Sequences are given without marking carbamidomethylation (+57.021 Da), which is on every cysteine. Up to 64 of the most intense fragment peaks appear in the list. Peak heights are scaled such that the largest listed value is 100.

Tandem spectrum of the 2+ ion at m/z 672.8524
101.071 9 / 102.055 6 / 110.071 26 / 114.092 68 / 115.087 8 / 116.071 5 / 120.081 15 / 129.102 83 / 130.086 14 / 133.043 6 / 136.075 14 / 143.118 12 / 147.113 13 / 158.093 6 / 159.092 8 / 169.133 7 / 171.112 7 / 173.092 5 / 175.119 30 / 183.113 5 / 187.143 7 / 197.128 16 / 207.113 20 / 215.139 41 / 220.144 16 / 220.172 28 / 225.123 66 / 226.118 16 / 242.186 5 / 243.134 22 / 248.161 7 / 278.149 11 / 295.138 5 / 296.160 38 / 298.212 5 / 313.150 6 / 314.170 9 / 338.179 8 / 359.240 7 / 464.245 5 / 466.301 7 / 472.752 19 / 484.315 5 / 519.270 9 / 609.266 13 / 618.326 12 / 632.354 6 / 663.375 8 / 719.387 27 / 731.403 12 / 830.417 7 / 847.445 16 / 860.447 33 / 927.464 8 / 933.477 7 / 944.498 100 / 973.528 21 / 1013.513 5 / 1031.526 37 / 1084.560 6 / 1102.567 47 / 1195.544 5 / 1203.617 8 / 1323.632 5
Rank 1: (+42.01)-VTASPQSLCALR [fairly high, 85%]
PTMs: acetylation on the N-terminus | Theoretical neutral mass: 1343.6867 Da | Bonds covered: 10 of 11 | Species: Bos taurus | Observed mass: 1343.690 Da | Residues the ladder does not order: A10-L11
Labelled peaks:
mz,ion
101.071,immonium Q
114.092,a1
133.043,immonium C(cam)
158.093,y1-17
173.092,int(TA)
175.119,y1
215.139,a2
225.123,b2-18
226.118,int(PQ)
243.134,b2
295.138,int(SPQ-18)
296.160,b3-18
313.150,int(SPQ)
314.170,b3
359.240,y3
472.752,y8^2
519.270,y4
632.354,y5
719.387,y6
830.417,y7-17
847.445,y7
927.464,y8-17
944.498,y8
1013.513,y9-18
1031.526,y9
1084.560,y10-18
1102.567,y10
1203.617,y11

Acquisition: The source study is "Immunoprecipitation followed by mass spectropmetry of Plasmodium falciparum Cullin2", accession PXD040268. Organism(s): Plasmodium falciparum 3D7. The sample: material: asexual blood-stage parasites (saponin-isolated); genotype: PfCullin-2-cDDHA knock-in (HA-tagged); treatment: bait PfCullin-2-HA; extract: anti-HA immunoprecipitate. Proteolytic enzyme: trypsin. Instrument and fragmentation method: Q Exactive HF, HCD.